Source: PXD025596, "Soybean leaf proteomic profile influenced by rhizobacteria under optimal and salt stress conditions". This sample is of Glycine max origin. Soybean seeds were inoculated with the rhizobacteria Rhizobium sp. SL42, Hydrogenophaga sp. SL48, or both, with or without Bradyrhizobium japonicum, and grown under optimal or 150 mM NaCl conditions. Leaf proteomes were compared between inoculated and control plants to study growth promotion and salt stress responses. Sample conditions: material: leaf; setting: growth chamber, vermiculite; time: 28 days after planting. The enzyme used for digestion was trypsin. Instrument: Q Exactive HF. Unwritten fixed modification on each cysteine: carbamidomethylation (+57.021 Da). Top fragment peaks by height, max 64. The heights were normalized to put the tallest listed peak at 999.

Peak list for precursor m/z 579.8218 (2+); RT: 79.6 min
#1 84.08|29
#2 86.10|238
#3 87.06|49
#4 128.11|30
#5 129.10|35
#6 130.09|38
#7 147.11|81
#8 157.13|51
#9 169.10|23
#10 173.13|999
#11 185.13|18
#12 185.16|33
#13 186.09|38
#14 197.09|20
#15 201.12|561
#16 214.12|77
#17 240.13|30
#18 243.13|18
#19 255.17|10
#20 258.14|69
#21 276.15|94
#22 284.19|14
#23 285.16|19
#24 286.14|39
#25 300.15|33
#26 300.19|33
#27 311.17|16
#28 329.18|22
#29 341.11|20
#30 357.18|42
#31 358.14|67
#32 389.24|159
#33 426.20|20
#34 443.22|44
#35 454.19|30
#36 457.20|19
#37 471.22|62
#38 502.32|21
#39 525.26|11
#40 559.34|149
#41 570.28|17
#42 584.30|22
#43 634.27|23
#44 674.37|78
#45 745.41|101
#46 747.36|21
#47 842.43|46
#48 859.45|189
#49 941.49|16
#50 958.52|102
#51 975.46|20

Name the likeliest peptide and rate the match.
SLVNADGIIEK
Match probability: 0.99

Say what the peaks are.
84.08 (Imm-K-17) | 86.10 (Imm-L/I) | 87.06 (Imm-N) | 129.10 (y1-18) | 130.09 (y1-17) | 147.11 (y1) | 173.13 (a2) | 186.09 (int(NA)) | 201.12 (b2) | 214.12 (int(VN)) | 243.13 (int(IE)) | 258.14 (y2-18) | 276.15 (y2) | 284.19 (int(GII)) | 285.16 (int(VNA)) | 286.14 (int(DGI)) | 300.19 (b3) | 357.18 (int(ADGI)) | 358.14 (int(NADG)) | 389.24 (y3) | 502.32 (y4) | 559.34 (y5) | 674.37 (y6) | 745.41 (y7) | 842.43 (y8-17) | 859.45 (y8) | 941.49 (y9-17) | 958.52 (y9)

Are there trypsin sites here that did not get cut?
No missed cleavages.

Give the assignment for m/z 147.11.
m/z 147.11: y1, the last residue (K), charge 1+.

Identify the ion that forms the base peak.
What appears at m/z 173.13 is a2, namely the first 2 residues (SL), charge 1+, minus CO.